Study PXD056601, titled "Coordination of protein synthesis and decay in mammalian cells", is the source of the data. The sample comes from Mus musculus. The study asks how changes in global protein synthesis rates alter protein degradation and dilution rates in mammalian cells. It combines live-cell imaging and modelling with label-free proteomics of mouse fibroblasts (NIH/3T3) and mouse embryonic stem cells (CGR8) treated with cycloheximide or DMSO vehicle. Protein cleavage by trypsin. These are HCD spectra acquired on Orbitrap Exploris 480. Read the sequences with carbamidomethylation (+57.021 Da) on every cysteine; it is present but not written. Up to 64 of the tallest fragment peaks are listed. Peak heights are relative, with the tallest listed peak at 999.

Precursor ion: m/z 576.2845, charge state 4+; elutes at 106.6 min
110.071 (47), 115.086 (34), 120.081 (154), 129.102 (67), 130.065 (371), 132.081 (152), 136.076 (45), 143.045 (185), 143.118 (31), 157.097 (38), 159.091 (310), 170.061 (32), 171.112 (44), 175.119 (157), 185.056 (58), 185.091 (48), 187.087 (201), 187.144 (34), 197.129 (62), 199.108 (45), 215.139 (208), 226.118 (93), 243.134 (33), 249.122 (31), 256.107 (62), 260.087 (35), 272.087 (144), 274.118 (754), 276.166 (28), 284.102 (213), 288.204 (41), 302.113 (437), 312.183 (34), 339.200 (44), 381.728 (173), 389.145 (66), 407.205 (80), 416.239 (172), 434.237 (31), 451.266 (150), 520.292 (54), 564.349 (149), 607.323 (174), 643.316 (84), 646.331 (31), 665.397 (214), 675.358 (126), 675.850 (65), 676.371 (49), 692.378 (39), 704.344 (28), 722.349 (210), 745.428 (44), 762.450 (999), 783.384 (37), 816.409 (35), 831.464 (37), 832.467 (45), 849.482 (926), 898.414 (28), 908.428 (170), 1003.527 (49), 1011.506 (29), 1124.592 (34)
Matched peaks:
- 646.331: y5
- 783.384: y6 +H
- 898.414: y7 +D
- 1011.506: y8 +I
- 1124.592: y9 +L
- 675.358: y11^2 +PQ
- 129.102: y1-18
- 249.122: a2
- 110.071: imm H
- 120.081: imm F
Peptide call: FEGTGFSNIPQLIDHHFNTK, probability 0.90
Modified residues: none; Elemental formula: C105H152N28O31; Calculated mass: 2301.1178 Da; Backbone bonds with an ion: 6 of 19; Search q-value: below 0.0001; Source protein: Tyrosine-protein kinase Fer (Fer, P70451); Residues: 517-536; Protein's organism: Mus musculus; Neutral mass: 2301.109 Da; Order not shown by the fragments: F1-I9, P10-Q11, H16-K20